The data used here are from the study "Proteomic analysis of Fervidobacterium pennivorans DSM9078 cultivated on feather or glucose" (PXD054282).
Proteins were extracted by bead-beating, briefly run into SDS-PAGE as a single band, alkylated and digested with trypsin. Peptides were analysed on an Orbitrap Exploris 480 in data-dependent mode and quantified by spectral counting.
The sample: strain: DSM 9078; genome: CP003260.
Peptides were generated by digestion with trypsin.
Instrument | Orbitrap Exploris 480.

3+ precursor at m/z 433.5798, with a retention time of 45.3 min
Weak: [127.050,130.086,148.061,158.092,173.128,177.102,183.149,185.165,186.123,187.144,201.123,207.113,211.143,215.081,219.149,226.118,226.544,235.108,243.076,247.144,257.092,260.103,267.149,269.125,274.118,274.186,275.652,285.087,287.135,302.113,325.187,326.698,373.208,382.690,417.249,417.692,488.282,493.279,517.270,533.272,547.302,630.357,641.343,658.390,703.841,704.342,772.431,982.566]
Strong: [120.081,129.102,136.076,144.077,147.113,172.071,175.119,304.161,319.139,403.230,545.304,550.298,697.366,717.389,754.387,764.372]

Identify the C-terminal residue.
It is arginine (R).

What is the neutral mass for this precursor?
The expression (m/z − 1.00728) × 3 evaluates to 1297.718 Da.

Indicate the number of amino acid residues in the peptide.
Residues: 12.

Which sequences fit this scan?
MGKPINIGALER (confidence 99%)

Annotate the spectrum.
y1-NH3: 158.092
y1: 175.119
y2-NH3: 287.135
y2: 304.161
y3: 417.249
y4: 488.282
y5: 545.304
b6: 641.343
y6: 658.390
y7: 772.431
y9: 982.566

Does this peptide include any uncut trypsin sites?
There are none.